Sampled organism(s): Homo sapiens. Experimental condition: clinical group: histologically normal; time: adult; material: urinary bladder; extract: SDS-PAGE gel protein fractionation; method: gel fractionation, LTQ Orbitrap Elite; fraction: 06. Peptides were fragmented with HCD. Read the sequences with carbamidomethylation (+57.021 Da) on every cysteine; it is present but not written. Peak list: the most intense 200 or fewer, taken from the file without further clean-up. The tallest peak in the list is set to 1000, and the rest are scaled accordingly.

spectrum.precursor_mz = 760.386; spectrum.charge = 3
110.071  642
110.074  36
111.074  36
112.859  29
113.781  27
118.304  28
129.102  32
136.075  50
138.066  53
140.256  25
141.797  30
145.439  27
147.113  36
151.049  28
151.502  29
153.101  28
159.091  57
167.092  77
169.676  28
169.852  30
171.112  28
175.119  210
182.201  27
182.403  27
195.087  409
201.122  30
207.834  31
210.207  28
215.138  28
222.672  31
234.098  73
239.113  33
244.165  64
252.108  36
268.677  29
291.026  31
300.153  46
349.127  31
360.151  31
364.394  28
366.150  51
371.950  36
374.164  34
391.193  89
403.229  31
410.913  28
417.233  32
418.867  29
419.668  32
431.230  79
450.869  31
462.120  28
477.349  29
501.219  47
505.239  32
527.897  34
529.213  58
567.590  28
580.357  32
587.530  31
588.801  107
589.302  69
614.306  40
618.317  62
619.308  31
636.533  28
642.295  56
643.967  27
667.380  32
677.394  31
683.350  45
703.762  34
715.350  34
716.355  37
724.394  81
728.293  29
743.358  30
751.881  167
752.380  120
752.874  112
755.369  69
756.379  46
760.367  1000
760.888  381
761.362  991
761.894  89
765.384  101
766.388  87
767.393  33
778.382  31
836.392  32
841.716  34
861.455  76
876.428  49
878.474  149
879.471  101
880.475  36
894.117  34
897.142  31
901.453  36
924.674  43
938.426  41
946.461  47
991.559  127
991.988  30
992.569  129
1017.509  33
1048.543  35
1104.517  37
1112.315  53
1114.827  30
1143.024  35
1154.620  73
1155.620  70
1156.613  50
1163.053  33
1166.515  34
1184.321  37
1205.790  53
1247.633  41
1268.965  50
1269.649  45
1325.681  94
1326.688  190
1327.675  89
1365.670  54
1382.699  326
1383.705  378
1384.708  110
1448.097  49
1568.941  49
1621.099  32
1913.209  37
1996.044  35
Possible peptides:
* (+43.01)-Q(+0.98)MLKSKHGGNYLLFNLSER	toss-up
* (+43.01)-QMLKSKHGGNYLLFNLSER selected as M+1	long shot
* (+43.01)-QMLKSKHGGN(+0.98)YLLFNLSER	long shot
Source protein: Tensin-1 (TNS1, Q9HBL0)
Residues: 170-188
Precursor neutral mass: 2278.136 Da
Identified fragments under the best match:
110.071 → H immonium
195.087 → int(HG)
1383.705 → b(12)-H2O
1382.699 → y(12)
175.119 → y(1)
751.881 → y(13)-NH3++
878.474 → y(7)
992.569 → y(8) 13C
991.559 → y(8)
752.380 → y(13)-NH3++ 13C
1384.708 → b(12)-H2O 13C
765.384 → y(6)
879.471 → y(7) 13C
1325.681 → y(11)
391.193 → y(3)
766.388 → y(6) 13C
431.230 → y(7)-NH3++
167.092 → int(HG-CO)
861.455 → y(7)-NH3
1154.620 → y(9)
1155.620 → y(9) 13C
618.317 → y(5)
1365.670 → y(12)-NH3
366.150 → int(HGGN)
136.075 → Y immonium
1156.613 → y(9) 13C2
683.350 → y(12)-NH3++
614.306 → b(5)-H2O
880.475 → y(7) 13C2
111.074 → H immonium 13C
252.108 → int(HGG)
374.164 → y(3)-NH3
767.393 → y(6) 13C2
201.122 → int(LS)